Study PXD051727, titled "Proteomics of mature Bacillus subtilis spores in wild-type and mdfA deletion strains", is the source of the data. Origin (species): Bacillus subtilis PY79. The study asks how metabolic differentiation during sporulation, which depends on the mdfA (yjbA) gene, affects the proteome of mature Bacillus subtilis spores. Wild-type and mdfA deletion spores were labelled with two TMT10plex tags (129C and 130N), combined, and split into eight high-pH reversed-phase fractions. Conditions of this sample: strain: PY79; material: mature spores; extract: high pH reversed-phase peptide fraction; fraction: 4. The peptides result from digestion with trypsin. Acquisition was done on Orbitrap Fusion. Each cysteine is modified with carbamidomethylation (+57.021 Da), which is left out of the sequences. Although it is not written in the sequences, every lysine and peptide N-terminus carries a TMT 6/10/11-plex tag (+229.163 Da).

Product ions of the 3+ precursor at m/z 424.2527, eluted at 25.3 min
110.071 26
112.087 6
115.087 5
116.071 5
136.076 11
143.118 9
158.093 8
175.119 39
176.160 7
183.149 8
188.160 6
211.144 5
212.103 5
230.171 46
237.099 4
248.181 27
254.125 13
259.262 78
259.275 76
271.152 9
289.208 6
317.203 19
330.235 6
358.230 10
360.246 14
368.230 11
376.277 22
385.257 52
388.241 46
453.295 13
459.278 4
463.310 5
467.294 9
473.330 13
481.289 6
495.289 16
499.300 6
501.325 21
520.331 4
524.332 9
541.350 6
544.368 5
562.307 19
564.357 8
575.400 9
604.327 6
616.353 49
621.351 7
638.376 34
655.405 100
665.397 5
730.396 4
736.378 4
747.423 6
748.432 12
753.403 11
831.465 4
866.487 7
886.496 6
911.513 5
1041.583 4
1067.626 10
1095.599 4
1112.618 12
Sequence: SALDNRPLR - near certain, 99%
Chemical formula: C51[13C]4H96N17[15N]O16
Theoretical neutral mass: 1269.7356 Da
Error: +0.5 ppm
Intensity explained: 52%
Backbone bonds with an ion: 7 of 8
Source protein: UvrABC system protein B (uvrB, P37954)
Protein positions: 370-378
Measured neutral mass: 1269.736 Da
Annotation:
m/z 112.09: Imm-R-NH3
m/z 158.09: y1-NH3
m/z 175.12: y1
m/z 183.15: PL-CO internal
m/z 211.14: PL internal
m/z 230.17: cleaved tag
m/z 271.15: NR internal
m/z 289.21: a1
m/z 317.20: b1
m/z 360.25: a2
m/z 368.23: y3-NH3
m/z 385.26: y3
m/z 388.24: b2
m/z 473.33: a3
m/z 481.29: NRPL internal
m/z 501.33: b3
m/z 524.33: y4-NH3
m/z 616.35: b4
m/z 638.38: y5-NH3
m/z 655.41: y5
m/z 730.40: b5
m/z 753.40: y6-NH3
m/z 866.49: y7-NH3
m/z 886.50: b6